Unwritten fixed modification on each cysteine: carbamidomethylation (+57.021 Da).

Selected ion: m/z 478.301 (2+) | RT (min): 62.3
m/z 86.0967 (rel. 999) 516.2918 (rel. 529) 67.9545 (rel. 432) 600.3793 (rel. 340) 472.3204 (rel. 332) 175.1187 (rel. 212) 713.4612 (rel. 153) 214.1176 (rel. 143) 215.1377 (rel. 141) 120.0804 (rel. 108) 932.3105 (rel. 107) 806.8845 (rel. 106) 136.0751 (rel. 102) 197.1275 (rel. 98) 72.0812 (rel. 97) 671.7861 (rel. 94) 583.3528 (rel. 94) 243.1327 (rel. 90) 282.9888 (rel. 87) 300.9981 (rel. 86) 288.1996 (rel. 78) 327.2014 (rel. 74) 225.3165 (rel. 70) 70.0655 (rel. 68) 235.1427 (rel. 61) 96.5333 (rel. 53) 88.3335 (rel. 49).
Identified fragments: 175.1187 y1 +R, 288.1996 y2 +L, 472.3204 y4 +AI, 600.3793 y5 +Q, 713.4612 y6 +L, 243.1327 b2 +EL, 583.3528 y5-NH3, 215.1377 a2, 86.0967 imm L/I
Candidate: ELLQAILR
Posterior probability: 99%
Also possible: none
PTMs: none
Elemental formula: C43H78N12O12
Monoisotopic mass: 954.5862 Da
Share of listed intensity explained: 51%
Bond coverage: 5 of 7
Species: Paramecium tetraurelia

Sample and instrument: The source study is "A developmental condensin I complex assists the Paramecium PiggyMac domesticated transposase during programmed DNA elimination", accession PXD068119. In terms of species, the sample is from Paramecium tetraurelia. Protein digestion was performed with trypsin. Spectra were acquired on timsTOF Pro 2.